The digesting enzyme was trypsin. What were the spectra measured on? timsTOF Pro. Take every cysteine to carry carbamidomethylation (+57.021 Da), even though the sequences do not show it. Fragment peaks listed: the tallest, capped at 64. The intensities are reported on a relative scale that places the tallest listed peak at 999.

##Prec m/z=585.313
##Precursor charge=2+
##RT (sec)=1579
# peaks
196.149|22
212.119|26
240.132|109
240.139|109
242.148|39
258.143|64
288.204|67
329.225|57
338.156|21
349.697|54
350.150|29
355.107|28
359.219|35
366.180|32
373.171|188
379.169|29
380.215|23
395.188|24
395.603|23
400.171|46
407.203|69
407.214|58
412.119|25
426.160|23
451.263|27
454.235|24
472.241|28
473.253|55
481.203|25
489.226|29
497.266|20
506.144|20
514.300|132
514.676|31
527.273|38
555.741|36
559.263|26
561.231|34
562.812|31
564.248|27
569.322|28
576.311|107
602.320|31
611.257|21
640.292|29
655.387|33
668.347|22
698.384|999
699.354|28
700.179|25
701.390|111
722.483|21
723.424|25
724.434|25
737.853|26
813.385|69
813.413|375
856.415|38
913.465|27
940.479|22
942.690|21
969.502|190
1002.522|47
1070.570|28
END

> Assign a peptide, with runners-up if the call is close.
VTGVDPSPELR
ID confidence: 99%

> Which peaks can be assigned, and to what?
b3-18 240.132
b3 258.143
y2 288.204
y6^2+ 349.697
int TGVD 373.171
y7^2+ 407.214
b5-18 454.235
b5 472.241
y4 514.300
parent-18^2+ 576.311
y6 698.384
y7 813.413
y9 969.502

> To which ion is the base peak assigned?
Peak m/z 698.384 -> y6: the last 6 residues (PSPELR), charge 1+.

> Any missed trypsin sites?
No.